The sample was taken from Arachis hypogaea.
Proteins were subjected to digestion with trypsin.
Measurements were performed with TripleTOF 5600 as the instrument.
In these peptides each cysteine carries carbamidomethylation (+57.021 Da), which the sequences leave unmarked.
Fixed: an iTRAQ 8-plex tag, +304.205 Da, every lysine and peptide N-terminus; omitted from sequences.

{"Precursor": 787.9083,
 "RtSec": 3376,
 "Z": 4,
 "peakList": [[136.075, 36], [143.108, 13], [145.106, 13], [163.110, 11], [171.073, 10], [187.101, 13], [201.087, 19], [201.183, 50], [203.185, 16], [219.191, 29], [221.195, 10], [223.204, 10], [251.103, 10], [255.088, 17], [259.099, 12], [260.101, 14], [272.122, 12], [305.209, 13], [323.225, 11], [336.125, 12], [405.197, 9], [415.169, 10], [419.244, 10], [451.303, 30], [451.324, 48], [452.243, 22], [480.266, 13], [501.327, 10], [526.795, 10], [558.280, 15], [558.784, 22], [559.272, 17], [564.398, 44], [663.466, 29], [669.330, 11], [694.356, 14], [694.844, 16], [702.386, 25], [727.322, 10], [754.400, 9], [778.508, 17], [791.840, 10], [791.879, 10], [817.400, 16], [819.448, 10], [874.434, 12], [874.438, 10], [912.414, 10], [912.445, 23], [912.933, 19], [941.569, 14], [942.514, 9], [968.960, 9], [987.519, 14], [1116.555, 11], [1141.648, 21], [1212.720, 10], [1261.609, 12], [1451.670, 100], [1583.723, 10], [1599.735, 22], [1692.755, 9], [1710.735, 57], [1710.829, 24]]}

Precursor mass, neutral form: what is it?
M = (m/z − 1.00728) × 4 = 3147.604 Da.

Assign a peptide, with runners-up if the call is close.
M[+15.9949]IHN[+0.9840]GIEYGDMQLIAEAYDVLK
Confidence: highly likely, 95%
Other contenders: -

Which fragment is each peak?
451.324 = y1 | 564.398 = y2 | 663.466 = y3 | 778.508 = y4 | 941.569 = y5 | 1141.648 = y7 | 452.243 = b1 | 702.386 = b3 | 874.438 = b5 | 987.519 = b6 | 1116.555 = b7 | 558.784 = b7^2 | 1451.670 = b10 | 912.445 = b13^2 | 968.960 = b14^2 | 1261.609 = b8-H2O | 1692.755 = b12-H2O | 272.122 = internal AEA | 136.075 = imm(Y) | 305.209 = cleaved tag

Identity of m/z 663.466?
m/z 663.466 is y3: the last 3 residues (VLK), charge 1+.

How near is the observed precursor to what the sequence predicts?
The expected m/z is 787.9093, making the error -1.3 ppm.